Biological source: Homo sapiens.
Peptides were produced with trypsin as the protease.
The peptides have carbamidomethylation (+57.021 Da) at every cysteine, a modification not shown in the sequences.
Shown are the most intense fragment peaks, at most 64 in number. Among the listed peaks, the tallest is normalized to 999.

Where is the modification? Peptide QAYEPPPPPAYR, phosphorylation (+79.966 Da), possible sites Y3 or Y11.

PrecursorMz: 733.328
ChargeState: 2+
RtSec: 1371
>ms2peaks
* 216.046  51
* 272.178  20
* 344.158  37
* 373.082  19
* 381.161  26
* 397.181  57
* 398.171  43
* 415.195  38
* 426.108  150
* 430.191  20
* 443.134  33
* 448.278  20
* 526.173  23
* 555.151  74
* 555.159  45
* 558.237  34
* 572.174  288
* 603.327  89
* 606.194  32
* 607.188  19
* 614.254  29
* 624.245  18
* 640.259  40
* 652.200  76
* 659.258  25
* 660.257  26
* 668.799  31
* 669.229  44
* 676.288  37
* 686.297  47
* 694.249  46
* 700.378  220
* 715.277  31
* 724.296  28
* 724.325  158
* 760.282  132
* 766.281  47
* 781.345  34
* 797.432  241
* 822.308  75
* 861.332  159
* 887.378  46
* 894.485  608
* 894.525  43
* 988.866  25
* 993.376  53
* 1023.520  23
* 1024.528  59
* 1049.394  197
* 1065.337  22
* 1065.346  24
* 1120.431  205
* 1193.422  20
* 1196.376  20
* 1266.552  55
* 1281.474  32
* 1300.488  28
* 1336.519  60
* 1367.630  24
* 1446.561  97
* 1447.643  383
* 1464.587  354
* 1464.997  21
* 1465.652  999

Ion evidence (b4 at 572.174, y7 at 797.432 and y8 at 894.485) fits Y3, not Y11. So it is Y3: QAY(+79.97)EPPPPPAYR.

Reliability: near certain, 99%
Matched peaks: 426.108 is b3-NH3; 443.134 is b3; 555.151 is b4-NH3; 572.174 is b4; 603.327 is y5; 652.200 is b5-NH3; 669.229 is b5; 700.378 is y6; 724.325 is precursor-H2O²⁺; 766.281 is b6; 797.432 is y7; 894.485 is y8; 1023.520 is y9; 1266.552 is y10; 1465.652 is precursor